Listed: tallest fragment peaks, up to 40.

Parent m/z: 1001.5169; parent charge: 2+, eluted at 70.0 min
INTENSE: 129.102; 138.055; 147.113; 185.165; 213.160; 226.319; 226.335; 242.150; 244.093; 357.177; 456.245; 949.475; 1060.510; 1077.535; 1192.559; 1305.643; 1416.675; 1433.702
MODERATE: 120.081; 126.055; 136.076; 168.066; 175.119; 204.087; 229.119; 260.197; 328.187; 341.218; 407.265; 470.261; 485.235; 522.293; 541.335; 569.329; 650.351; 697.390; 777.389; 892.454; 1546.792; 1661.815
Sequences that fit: {"VLQDLQLDQGNQQDFIK": "very strong, 99%"}
Mods: none | Theoretical neutral mass: 2001.0167 Da | Precursor error: +1.3 ppm | Intensity explained: 81% | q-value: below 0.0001 | Protein's organism: Rattus norvegicus | Precursor neutral mass: 2001.019 Da | Residues whose order the peaks leave open: V1-L2, N11-Q12
Assigned peaks: 147.113 (y1), 260.197 (y2), 407.265 (y3), 522.293 (y4), 650.351 (y5), 892.454 (y7), 949.475 (y8), 1077.535 (y9), 1192.559 (y10), 1305.643 (y11), 1433.702 (y12), 1546.792 (y13), 1661.815 (y14), 213.160 (b2), 341.218 (b3), 456.245 (b4), 569.329 (b5), 697.390 (b6), 129.102 (y1-H2O), 1060.510 (y9-NH3), 1416.675 (y12-NH3), 185.165 (a2), 541.335 (a5), 229.119 (internal-DL), 242.150 (internal-LQ), 244.093 (internal-QD), 357.177 (internal-LQD), 470.261 (internal-LQDL), 485.235 (internal-QDLQ), 120.081 (immonium F)

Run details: The sample was sourced from Rattus norvegicus. Recorded for this sample: strain: Brown Norway; material: visual cortex; treatment: orchiectomy. Peptides were produced with trypsin as the protease. The instrument used was Orbitrap Exploris 480.